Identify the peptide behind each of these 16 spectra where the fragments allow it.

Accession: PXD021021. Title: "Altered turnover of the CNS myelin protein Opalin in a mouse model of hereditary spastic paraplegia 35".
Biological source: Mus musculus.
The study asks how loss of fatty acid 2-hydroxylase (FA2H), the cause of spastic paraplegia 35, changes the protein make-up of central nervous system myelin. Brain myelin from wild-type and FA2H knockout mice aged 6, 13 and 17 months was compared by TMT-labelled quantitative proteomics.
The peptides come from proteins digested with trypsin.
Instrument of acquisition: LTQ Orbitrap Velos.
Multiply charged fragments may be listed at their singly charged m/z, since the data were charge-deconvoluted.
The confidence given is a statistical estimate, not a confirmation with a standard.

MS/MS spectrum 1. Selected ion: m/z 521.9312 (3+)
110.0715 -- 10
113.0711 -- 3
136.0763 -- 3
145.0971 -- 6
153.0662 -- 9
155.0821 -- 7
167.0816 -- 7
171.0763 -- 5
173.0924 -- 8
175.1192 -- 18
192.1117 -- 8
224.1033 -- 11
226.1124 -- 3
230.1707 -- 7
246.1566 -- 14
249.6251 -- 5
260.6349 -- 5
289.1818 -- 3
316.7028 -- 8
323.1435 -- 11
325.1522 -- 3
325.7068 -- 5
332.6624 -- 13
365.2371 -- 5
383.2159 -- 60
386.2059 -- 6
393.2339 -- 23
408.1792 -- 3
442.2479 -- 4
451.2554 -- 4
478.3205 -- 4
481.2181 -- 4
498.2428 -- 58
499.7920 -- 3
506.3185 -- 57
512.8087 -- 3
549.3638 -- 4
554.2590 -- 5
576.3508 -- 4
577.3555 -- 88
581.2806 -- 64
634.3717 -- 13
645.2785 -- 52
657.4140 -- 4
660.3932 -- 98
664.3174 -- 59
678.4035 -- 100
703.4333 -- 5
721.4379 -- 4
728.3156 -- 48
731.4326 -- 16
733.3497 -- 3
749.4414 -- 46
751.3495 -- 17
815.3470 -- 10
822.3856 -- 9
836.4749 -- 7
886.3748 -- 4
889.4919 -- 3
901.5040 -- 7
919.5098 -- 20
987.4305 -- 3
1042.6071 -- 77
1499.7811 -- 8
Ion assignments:
175.1192  y1
246.1566  y2
383.2159  y3
192.1117  y3²⁺
498.2428  y4
249.6251  y4²⁺
645.2785  y5
323.1435  y5²⁺
728.3156  y6
815.3470  y7
408.1792  y7²⁺
987.4305  y9
393.2339  b1
506.3185  b2
577.3555  b3
678.4035  b4
749.4414  b5
836.4749  b6
919.5098  b7
481.2181  y4-NH3
581.2806  y5-CH4SO
664.3174  y6-CH4SO
751.3495  y7-CH4SO
822.3856  y8-CH4SO
660.3932  b4-H2O
731.4326  b5-H2O
901.5040  b7-H2O
365.2371  a1
478.3205  a2
549.3638  a3
145.0971  internal-AT-CO
153.0662  internal-ST[Dehydrated]-H2O
155.0821  internal-AT-H2O
171.0763  internal-ST[Dehydrated]
173.0924  internal-AT
110.0715  immonium H
136.0763  immonium Y
230.1707  tag ion
Leading candidate: [TMT6plex]-YLATAST[Dehydrated]M[Oxidation]DHAR
Probability: 90%
Theoretical neutral mass: 1562.7714 Da
Error: +0.2 ppm
Taxon: Mus musculus

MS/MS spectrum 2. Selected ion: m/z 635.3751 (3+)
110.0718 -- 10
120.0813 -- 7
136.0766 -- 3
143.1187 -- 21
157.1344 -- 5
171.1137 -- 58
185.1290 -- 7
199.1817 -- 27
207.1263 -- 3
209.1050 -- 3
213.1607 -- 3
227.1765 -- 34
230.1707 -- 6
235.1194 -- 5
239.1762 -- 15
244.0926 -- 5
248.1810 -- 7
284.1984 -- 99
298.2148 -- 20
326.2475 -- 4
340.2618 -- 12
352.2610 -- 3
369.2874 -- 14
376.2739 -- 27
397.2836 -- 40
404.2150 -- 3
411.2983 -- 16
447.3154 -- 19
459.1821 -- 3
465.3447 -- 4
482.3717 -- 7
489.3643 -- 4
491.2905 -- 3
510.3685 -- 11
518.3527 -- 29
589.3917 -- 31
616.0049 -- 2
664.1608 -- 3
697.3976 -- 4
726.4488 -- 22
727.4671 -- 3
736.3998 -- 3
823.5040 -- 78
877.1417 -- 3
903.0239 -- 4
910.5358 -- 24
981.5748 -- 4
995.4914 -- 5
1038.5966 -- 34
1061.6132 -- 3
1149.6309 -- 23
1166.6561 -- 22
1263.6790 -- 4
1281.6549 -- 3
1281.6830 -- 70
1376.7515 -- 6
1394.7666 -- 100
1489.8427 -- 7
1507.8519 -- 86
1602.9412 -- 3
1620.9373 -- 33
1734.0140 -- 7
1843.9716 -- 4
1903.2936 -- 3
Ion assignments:
376.2739  y1
447.3154  y2
518.3527  y3
589.3917  y4
726.4488  y5
823.5040  y6
910.5358  y7
981.5748  y8
491.2905  y8²⁺
1038.5966  y9
1166.6561  y10
1281.6830  y11
1394.7666  y12
1507.8519  y13
1620.9373  y14
1734.0140  y15
171.1137  b2
284.1984  b3
397.2836  b4
510.3685  b5
1149.6309  y10-NH3
1263.6790  y11-H2O
1376.7515  y12-H2O
1489.8427  y13-H2O
143.1187  a2
369.2874  a4
482.3717  a5
157.1344  internal-AL-CO
185.1290  internal-AL
199.1817  internal-LL-CO
207.1263  internal-PH-CO
209.1050  internal-HA
227.1765  internal-LL
235.1194  internal-PH
244.0926  internal-DQ
298.2148  internal-ALL
340.2618  internal-LLL
411.2983  internal-ALLL
110.0718  immonium H
230.1707  tag ion
Leading candidate: VALLLLDQGASPHAAAK[TMT6plex]
Probability: 99%
Theoretical neutral mass: 1903.1094 Da
Error: -3.1 ppm
Taxon: Mus musculus

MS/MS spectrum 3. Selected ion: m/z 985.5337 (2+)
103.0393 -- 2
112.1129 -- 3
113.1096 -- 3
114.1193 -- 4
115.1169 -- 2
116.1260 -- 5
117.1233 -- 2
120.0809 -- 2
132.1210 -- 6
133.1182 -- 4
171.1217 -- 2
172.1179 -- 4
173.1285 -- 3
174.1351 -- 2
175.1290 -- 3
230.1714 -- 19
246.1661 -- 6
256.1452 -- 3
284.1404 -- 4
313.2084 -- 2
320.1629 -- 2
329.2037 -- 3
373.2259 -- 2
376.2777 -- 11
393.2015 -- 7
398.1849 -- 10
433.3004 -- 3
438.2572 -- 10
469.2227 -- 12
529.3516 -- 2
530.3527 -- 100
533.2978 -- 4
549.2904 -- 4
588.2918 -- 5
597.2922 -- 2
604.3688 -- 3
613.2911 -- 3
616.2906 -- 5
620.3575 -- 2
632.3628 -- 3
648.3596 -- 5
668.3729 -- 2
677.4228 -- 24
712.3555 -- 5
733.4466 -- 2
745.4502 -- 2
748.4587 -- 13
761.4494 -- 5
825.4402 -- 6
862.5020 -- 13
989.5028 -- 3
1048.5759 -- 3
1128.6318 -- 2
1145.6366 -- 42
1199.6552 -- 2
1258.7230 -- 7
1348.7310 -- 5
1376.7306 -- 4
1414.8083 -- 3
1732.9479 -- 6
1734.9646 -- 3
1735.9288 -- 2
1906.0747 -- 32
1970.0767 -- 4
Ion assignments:
376.2777  y1
433.3004  y2
530.3527  y3
677.4228  y4
748.4587  y5
862.5020  y6
1048.5759  y7
1145.6366  y8
1258.7230  y9
1414.8083  y11
393.2015  b1
613.2911  b3
712.3555  b4
825.4402  b5
1970.0767  p
256.1452  internal-PW-CO
284.1404  internal-PW
320.1629  internal-YGV
398.1849  internal-PWN
469.2227  internal-PWNA
616.2906  internal-PWNAF
120.0809  immonium F
230.1714  tag ion
Leading candidate: [TMT6plex]-M[Dioxidation]YGVLPWNAFPGK[TMT6plex]
Probability: 90%
Theoretical neutral mass: 1969.0537 Da
Error: -0.5 ppm
Taxon: Mus musculus

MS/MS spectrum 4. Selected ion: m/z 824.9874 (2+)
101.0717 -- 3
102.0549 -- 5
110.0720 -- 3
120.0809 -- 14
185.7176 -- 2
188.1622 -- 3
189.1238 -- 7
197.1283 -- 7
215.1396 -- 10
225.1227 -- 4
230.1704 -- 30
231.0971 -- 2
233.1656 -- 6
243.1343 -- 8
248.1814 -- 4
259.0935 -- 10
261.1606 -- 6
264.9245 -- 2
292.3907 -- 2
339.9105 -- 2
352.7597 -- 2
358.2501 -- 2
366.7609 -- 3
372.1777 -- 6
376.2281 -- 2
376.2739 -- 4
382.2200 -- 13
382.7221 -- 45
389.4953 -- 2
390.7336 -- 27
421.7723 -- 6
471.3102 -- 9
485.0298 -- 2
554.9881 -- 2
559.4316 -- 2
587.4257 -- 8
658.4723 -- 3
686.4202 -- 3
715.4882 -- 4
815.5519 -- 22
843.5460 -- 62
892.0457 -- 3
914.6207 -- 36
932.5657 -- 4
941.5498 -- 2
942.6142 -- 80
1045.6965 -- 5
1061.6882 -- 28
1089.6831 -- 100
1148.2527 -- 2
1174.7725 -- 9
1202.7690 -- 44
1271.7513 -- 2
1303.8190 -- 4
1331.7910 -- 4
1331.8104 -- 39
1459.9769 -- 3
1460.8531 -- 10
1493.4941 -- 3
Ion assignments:
189.1238  y2
587.4257  b1
658.4723  b2
715.4882  b3
843.5460  b4
942.6142  b5
1089.6831  b6
1202.7690  b7
1331.8104  b8
1460.8531  b9
559.4316  a1
815.5519  a4
914.6207  a5
1061.6882  a6
1174.7725  a7
1303.8190  a8
215.1396  internal-LE-CO
225.1227  internal-LE-H2O
231.0971  internal-EE-CO
233.1656  internal-FL-CO
243.1343  internal-LE
259.0935  internal-EE
261.1606  internal-FL
372.1777  internal-LEE
101.0717  immonium Q
102.0549  immonium E
120.0809  immonium F
230.1704  tag ion
Leading candidate: [TMT6plex]-K[TMT6plex]AGQVFLEELG
Probability: 99%
Theoretical neutral mass: 1647.9602 Da
Error: +0.1 ppm
Taxon: Mus musculus

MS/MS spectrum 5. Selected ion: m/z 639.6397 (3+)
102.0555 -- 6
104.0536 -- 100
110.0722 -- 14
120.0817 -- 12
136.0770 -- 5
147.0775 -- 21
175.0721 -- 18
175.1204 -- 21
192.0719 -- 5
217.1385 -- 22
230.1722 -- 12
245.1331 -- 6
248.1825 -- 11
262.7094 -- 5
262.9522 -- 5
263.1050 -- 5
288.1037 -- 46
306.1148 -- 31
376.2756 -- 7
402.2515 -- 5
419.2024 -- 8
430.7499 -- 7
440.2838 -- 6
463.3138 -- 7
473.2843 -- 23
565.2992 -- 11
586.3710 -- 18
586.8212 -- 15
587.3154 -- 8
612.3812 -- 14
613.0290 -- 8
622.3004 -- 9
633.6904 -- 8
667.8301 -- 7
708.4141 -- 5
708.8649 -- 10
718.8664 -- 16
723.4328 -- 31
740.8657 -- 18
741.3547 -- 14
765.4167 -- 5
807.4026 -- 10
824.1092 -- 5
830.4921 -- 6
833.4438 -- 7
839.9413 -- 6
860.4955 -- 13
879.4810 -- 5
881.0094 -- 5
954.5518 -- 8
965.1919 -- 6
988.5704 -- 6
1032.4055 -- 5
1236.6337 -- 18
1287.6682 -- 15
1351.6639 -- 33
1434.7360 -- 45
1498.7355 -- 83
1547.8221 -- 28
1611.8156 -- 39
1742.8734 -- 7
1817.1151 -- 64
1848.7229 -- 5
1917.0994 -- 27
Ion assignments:
175.1204  y1
402.2515  y3
473.2843  y4
586.3710  y5
723.4328  y6
860.4955  y7
430.7499  y7²⁺
988.5704  y8
1236.6337  y10
1351.6639  y11
1498.7355  y12
1611.8156  y13
1742.8734  y14
175.0721  b2
306.1148  b3
419.2024  b4
1287.6682  y11-CH4SO
667.8301  y11-NH3²⁺
1434.7360  y12-CH4SO
740.8657  y12-H2O²⁺
741.3547  y12-NH3²⁺
1547.8221  y13-CH4SO
288.1037  b3-H2O
147.0775  a2
217.1385  internal-ML-CO
245.1331  internal-ML
263.1050  internal-FD
104.0536  immonium M
110.0722  immonium H
120.0817  immonium F
Leading candidate: SSMLFDTM[Oxidation]QHHLALNR
Probability: 99%
Theoretical neutral mass: 1915.9033 Da
Error: -3.1 ppm
Taxon: Mus musculus

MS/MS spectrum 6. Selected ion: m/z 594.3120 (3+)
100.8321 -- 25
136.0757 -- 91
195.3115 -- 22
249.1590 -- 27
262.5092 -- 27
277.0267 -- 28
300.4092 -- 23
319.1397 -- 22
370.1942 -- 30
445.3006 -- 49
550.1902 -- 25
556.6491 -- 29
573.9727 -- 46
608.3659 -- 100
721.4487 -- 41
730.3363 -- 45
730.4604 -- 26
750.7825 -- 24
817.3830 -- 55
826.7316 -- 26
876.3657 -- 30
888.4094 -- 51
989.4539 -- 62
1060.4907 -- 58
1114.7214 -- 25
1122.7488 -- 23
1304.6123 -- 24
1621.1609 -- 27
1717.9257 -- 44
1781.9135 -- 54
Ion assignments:
730.3363  y6
888.4094  y8
989.4539  y9
1060.4907  y10
445.3006  b2
608.3659  b3
721.4487  b4
136.0757  immonium Y
Leading candidate: SK[TMT6plex]YLATASTMDHAR
Probability: 90%
Theoretical neutral mass: 1779.9141 Da
Error: +0.1 ppm
Taxon: Mus musculus

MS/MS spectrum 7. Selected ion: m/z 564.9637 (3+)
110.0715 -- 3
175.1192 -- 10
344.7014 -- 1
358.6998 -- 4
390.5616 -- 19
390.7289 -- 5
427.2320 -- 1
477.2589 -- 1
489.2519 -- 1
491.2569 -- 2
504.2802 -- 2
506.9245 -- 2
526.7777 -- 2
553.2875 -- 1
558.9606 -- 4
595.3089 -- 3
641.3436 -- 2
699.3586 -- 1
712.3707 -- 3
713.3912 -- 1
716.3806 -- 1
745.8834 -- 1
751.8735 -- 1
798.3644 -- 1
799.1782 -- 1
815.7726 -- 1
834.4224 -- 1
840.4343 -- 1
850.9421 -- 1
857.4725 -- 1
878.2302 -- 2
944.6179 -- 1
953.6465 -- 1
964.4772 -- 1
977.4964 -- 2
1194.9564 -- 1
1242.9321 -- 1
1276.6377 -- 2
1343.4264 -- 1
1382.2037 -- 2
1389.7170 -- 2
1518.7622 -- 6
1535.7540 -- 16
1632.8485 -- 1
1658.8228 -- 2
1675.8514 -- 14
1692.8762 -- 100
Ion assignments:
175.1192  y1
504.2802  y4
641.3436  y5
712.3707  y6
840.4343  y7
977.4964  y8
489.2519  y8²⁺
716.3806  b5
358.6998  b5²⁺
427.2320  b6²⁺
491.2569  b7²⁺
526.7777  b8²⁺
595.3089  b9²⁺
1276.6377  b10
1389.7170  b11
1518.7622  b12
699.3586  b5-NH3
964.4772  b7-NH3
558.9606  p-H2O³⁺
1692.8762  p
110.0715  immonium H
Leading candidate: [TMT6plex]-GSRGQ[Deamidated]HQAHSLER
Probability: 85%
Theoretical neutral mass: 1691.8655 Da
Error: +2.2 ppm
Taxon: Mus musculus

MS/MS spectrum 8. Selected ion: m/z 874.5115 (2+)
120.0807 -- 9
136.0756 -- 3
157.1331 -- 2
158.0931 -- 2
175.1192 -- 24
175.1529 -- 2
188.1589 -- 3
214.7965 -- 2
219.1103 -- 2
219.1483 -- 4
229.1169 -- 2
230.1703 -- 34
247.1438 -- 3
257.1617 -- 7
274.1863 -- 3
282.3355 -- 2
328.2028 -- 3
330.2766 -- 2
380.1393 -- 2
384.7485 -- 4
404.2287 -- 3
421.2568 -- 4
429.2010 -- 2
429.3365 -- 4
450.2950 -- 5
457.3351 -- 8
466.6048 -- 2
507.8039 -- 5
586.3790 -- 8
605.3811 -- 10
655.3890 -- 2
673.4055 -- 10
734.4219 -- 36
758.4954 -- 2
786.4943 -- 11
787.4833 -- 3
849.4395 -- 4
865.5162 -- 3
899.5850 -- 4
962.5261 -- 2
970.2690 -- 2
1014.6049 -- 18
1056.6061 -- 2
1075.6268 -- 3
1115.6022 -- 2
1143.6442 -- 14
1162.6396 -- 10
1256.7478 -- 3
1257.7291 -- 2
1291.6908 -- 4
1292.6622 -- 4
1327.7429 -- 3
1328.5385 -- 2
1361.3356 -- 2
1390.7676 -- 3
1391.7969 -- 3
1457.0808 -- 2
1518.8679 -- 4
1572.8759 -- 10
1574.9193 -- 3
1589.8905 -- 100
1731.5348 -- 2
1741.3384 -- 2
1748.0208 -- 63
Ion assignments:
175.1192  y1
274.1863  y2
421.2568  y3
605.3811  y5
734.4219  y6
849.4395  y7
962.5261  y8
1075.6268  y9
1162.6396  y10
1291.6908  y11
1390.7676  y12
457.3351  b2
586.3790  b3
673.4055  b4
786.4943  b5
899.5850  b6
450.2950  b6²⁺
1014.6049  b7
507.8039  b7²⁺
1143.6442  b8
1256.7478  b9
1327.7429  b10
158.0931  y1-NH3
257.1617  y2-NH3
404.2287  y3-NH3
655.3890  b4-H2O
330.2766  a1
429.3365  a2
758.4954  a5
865.5162  p-H2O²⁺
1748.0208  p
219.1483  internal-FV-CO
229.1169  internal-VE
247.1438  internal-FV
429.2010  internal-DELA
120.0807  immonium F
230.1703  tag ion
Leading candidate: [TMT6plex]-KVESLLDELAFVR
Probability: 60%
Runners-up: K[TMT6plex]VESLLDELAFVR 35%
These differ only in where the modification sits.
Taxon: Mus musculus

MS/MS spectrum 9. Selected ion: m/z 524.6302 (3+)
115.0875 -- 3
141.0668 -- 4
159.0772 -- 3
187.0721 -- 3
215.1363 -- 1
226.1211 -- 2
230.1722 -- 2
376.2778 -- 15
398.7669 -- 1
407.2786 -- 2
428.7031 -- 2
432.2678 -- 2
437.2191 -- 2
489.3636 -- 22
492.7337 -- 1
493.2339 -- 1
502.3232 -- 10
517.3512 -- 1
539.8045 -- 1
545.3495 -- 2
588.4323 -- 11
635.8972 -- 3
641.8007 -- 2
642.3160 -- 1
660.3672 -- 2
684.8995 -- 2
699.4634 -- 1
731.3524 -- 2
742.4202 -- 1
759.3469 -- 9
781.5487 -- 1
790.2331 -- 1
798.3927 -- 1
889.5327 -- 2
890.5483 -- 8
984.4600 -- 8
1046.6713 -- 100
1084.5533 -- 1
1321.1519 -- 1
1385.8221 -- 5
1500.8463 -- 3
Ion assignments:
376.2778  y1
489.3636  y2
588.4323  y3
407.2786  y5²⁺
635.8972  y9²⁺
1385.8221  y10
1500.8463  y11
187.0721  b2
759.3469  b7
428.7031  b8²⁺
984.4600  b9
492.7337  b9²⁺
699.4634  y4-NH3
398.7669  y5-NH3²⁺
684.8995  y10-NH3²⁺
742.4202  y11-NH3²⁺
159.0772  a2
731.3524  a7
230.1722  tag ion
493.2339  b9²⁺ M+1
Leading candidate: ADDGRPFPQVIK[TMT6plex]
Probability: 99%
Theoretical neutral mass: 1570.8670 Da
Error: +1.1 ppm

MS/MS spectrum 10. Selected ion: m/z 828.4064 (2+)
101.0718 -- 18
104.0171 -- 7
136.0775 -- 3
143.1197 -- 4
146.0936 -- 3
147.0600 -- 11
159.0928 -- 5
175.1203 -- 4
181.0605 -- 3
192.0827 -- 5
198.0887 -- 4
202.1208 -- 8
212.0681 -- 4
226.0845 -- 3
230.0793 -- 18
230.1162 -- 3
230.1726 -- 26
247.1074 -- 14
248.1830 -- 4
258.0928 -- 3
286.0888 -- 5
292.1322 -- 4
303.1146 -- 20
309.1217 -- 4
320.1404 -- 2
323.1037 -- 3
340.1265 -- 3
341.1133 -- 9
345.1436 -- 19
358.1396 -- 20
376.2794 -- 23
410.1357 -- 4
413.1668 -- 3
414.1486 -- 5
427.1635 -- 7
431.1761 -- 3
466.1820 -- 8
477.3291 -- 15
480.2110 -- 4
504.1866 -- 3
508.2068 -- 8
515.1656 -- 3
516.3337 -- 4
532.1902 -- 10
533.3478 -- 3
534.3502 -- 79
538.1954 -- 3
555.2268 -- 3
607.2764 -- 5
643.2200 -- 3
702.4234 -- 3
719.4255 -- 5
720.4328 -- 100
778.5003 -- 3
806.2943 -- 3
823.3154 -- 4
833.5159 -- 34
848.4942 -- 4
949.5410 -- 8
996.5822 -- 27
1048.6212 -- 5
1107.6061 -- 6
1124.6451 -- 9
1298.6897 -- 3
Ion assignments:
376.2794  y1
477.3291  y2
534.3502  y3
720.4328  y4
833.5159  y5
996.5822  y6
1124.6451  y7
1298.6897  y8
230.0793  b2
358.1396  b3
532.1902  b4
823.3154  b6
702.4234  y4-H2O
1107.6061  y7-NH3
212.0681  b2-H2O
340.1265  b3-H2O
341.1133  b3-NH3
515.1656  b4-NH3
643.2200  b5-NH3
292.1322  internal-QY
303.1146  internal-QC[Propionamide]
431.1761  internal-QC[Propionamide]Q
466.1820  internal-C[Propionamide]QY
101.0718  immonium Q
136.0775  immonium Y
159.0928  immonium W
230.1726  tag ion
Leading candidate: DNQC[Propionamide]QYIWGTK[TMT6plex]
Probability: 99%
Theoretical neutral mass: 1654.7976 Da
Error: +0.4 ppm
Taxon: Mus musculus

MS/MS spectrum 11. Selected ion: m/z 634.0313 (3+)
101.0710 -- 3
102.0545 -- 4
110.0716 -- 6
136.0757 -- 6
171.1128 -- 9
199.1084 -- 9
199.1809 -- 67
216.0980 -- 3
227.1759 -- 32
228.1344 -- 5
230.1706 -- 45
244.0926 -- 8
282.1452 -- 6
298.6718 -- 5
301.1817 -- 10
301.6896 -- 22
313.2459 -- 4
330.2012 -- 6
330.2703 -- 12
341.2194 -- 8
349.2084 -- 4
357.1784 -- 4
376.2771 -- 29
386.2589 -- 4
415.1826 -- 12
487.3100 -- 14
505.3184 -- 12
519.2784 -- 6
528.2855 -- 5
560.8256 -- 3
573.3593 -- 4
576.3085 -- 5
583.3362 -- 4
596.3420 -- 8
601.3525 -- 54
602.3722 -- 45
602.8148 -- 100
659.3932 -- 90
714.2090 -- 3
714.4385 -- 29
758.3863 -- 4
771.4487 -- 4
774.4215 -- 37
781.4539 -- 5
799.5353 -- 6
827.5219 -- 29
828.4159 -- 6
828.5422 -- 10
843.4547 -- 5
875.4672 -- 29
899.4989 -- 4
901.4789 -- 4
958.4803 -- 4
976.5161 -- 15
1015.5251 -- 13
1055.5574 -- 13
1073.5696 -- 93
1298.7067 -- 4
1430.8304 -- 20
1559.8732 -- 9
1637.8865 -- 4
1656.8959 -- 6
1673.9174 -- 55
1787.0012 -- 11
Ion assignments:
376.2771  y1
505.3184  y2
602.3722  y3
301.6896  y3²⁺
659.3932  y4
330.2012  y4²⁺
774.4215  y5
875.4672  y6
976.5161  y7
1073.5696  y8
1430.8304  y9
1559.8732  y10
1673.9174  y11
1787.0012  y12
596.3420  y12³⁺
227.1759  b2
341.2194  b3
827.5219  b5
487.3100  y2-H2O
1055.5574  y8-H2O
528.2855  y8-H2O²⁺
1656.8959  y11-NH3
199.1809  a2
171.1128  internal-PT-CO
199.1084  internal-PT
216.0980  internal-NE-CO
228.1344  internal-LN
244.0926  internal-NE
357.1784  internal-LNE
415.1826  internal-PTTD
601.3525  internal-NEK[TMT6plex]
714.4385  internal-LNEK[TMT6plex]
102.0545  immonium E
230.1706  tag ion
Leading candidate: ILNEK[TMT6plex]PTTDGPEK[TMT6plex]
Probability: 99%
Theoretical neutral mass: 1899.0719 Da
Error: +0.1 ppm
Taxon: Mus musculus

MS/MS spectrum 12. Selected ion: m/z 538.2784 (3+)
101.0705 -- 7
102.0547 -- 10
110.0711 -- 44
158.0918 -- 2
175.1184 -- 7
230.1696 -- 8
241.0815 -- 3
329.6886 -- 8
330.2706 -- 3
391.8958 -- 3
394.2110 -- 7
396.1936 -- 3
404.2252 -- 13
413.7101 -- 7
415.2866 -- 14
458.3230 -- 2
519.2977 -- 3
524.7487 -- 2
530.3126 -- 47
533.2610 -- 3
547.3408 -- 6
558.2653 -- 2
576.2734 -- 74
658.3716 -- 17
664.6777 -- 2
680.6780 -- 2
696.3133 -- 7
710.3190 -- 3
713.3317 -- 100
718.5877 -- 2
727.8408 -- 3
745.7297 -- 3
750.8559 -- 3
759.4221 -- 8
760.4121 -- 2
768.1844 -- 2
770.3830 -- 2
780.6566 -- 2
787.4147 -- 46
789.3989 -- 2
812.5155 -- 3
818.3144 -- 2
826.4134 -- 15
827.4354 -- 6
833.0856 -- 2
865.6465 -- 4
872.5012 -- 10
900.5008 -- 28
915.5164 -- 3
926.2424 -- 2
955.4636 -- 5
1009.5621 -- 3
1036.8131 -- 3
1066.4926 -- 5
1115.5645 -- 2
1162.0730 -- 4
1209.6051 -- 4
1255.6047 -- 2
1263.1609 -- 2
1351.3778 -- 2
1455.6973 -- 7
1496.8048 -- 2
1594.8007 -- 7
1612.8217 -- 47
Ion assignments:
175.1184  y1
404.2252  y3
576.2734  y5
713.3317  y6
826.4134  y7
413.7101  y7²⁺
955.4636  y8
415.2866  b2
530.3126  b3
658.3716  b4
329.6886  b4²⁺
787.4147  b5
394.2110  b5²⁺
900.5008  b6
1209.6051  b9
158.0918  y1-NH3
558.2653  y5-H2O
1066.4926  y9-NH3
533.2610  y9-H2O²⁺
770.3830  b5-NH3
330.2706  a1
759.4221  a5
872.5012  a6
1612.8217  p
101.0705  immonium Q
102.0547  immonium E
110.0711  immonium H
230.1696  tag ion
Leading candidate: K[TMT6plex]GDQELHGDQTR
Probability: 90%
Theoretical neutral mass: 1611.8168 Da
Error: -2.1 ppm
Taxon: Mus musculus

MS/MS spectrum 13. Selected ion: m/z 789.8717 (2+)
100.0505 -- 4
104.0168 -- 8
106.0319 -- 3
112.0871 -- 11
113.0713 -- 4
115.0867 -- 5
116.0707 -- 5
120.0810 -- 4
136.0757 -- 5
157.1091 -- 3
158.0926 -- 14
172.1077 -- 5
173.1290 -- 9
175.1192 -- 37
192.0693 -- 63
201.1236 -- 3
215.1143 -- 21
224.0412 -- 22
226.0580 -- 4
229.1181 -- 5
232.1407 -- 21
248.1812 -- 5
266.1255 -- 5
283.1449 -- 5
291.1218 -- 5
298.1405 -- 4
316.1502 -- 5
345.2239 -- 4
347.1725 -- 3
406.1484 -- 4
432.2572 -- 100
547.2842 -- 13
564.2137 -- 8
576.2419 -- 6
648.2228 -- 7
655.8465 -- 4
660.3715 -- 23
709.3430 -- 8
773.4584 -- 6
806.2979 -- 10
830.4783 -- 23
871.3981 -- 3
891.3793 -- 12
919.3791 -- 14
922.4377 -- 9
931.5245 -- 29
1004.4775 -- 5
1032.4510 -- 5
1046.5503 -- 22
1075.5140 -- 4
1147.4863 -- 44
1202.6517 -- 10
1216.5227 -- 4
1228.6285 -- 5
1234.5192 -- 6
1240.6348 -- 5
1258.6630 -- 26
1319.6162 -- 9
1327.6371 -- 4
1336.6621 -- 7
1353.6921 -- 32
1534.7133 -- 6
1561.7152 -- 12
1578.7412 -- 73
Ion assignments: none made
Leading candidate: unassigned

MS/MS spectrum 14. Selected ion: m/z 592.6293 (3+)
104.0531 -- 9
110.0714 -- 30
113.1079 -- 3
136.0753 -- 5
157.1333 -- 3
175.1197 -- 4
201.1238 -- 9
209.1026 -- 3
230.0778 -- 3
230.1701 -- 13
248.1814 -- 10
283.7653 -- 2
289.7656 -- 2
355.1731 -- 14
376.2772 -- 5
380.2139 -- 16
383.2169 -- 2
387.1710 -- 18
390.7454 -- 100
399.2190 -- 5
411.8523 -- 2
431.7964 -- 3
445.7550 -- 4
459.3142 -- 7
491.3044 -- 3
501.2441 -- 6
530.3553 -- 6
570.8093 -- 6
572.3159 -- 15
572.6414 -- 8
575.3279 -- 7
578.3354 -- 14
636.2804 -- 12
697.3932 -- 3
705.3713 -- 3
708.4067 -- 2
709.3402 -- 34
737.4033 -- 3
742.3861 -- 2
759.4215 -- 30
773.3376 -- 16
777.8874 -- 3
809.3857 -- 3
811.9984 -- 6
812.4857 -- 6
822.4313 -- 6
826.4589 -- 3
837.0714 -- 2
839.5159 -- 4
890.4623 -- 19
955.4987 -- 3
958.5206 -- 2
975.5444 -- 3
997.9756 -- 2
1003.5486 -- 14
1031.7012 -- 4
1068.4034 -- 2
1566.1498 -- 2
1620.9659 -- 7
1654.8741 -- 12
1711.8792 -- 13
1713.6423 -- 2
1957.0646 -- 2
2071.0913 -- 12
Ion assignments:
175.1197  y1
636.2804  y5
773.3376  y6
387.1710  y6²⁺
459.3142  b2
530.3553  b3
759.4215  b5
380.2139  b5²⁺
890.4623  b6
1003.5486  b7
570.8093  b8²⁺
501.2441  y4-CH4SO
709.3402  y6-CH4SO
355.1731  y6-CH4SO²⁺
104.0531  immonium M
110.0714  immonium H
230.1701  tag ion
Leading candidate: K[TMT6plex]TANDMIHAENM[Oxidation]R
Probability: 85%
Theoretical neutral mass: 1774.8657 Da
Error: +0.2 ppm
Taxon: Mus musculus

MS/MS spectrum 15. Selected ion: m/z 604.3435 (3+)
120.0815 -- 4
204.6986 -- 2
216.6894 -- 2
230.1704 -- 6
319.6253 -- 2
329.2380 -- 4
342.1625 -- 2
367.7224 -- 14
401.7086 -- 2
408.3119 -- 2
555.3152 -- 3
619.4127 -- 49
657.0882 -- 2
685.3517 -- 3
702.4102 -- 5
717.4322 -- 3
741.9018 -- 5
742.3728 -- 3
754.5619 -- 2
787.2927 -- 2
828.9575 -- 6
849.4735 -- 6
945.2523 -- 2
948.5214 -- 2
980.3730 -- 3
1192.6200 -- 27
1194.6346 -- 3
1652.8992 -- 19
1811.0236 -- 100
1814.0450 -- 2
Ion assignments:
619.4127  y3
367.7224  y4²⁺
555.3152  y7²⁺
685.3517  y9²⁺
741.9018  y10²⁺
329.2380  b1
702.4102  b4
849.4735  b5
1192.6200  b8
1811.0236  p
120.0815  immonium F
230.1704  tag ion
Leading candidate: [TMT6plex]-VLMEFVEN[Deamidated]SRK[TMT6plex]
Probability: 99%
Theoretical neutral mass: 1810.0065 Da
Error: +1.2 ppm
Taxon: Mus musculus

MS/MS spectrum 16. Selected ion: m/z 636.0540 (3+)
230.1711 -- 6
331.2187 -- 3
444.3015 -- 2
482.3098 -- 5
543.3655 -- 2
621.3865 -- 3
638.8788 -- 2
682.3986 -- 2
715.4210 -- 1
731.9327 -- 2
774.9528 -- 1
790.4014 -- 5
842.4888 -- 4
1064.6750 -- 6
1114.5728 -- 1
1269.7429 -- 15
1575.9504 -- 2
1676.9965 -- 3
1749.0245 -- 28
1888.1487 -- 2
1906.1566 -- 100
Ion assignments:
1064.6750  y5
638.8788  y7²⁺
682.3986  y8²⁺
731.9327  y9²⁺
1575.9504  y10
331.2187  b1
444.3015  b2
543.3655  b3
842.4888  b6
715.4210  b9²⁺
1906.1566  p
230.1711  tag ion
Leading candidate: [TMT6plex]-TLVSPN[Deamidated]K[TMT6plex]TETK[TMT6plex]
Probability: 90%
Theoretical neutral mass: 1905.1391 Da
Error: +0.5 ppm
Taxon: Mus musculus